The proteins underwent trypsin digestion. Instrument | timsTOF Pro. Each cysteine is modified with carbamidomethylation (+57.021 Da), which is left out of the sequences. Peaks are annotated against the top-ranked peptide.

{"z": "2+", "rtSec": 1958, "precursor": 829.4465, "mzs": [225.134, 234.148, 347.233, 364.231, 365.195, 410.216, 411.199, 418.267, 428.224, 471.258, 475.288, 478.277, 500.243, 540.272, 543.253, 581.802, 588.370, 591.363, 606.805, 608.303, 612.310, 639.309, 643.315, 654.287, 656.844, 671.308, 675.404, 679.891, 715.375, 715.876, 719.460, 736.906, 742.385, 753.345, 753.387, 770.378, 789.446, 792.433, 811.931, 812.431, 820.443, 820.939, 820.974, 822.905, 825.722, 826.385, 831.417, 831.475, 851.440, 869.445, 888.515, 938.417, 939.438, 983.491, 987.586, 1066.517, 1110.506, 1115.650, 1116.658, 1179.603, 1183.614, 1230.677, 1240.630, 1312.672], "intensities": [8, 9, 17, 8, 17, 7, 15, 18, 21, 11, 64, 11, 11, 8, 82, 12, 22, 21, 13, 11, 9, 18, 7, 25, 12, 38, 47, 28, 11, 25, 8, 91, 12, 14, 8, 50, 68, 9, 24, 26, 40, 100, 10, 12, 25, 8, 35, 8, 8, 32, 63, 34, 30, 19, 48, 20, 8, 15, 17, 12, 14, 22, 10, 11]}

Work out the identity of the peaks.
234.148 [y2], 347.233 [y3], 418.267 [y4], 475.288 [y5], 588.370 [y6], 675.404 [y7], 789.446 [y8], 888.515 [y9], 987.586 [y10], 1115.650 [y11], 1230.677 [y12], 679.891 [y13^2], 736.906 [y14^2], 428.224 [b4], 543.253 [b5], 671.308 [b6], 770.378 [b7], 869.445 [b8], 983.491 [b9], 1183.614 [b11], 1240.630 [b12], 792.433 [y15-NH3^2], 410.216 [b4-H2O], 411.199 [b4-NH3], 654.287 [b6-NH3], 753.345 [b7-NH3], 851.440 [b8-H2O], 612.310 [b12-NH3^2], 643.315 [a6], 742.385 [a7], 820.443 [precursor-H2O^2], 820.939 [precursor-NH3^2], 471.258 [int KDQV], 1116.658 [y11 M+1]

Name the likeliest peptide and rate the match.
* GQNKDQVVNSIGALSK, probability 99%
Another precursor seems to contribute: NLHIIKPSDSDYVR/2 at m/z 828.94, with 365.195 [b3], 478.277 [b4], 591.363 [b5], 639.309 [y5], 719.460 [b6], 938.417 [y8], 1066.517 [y9], 1179.603 [y10]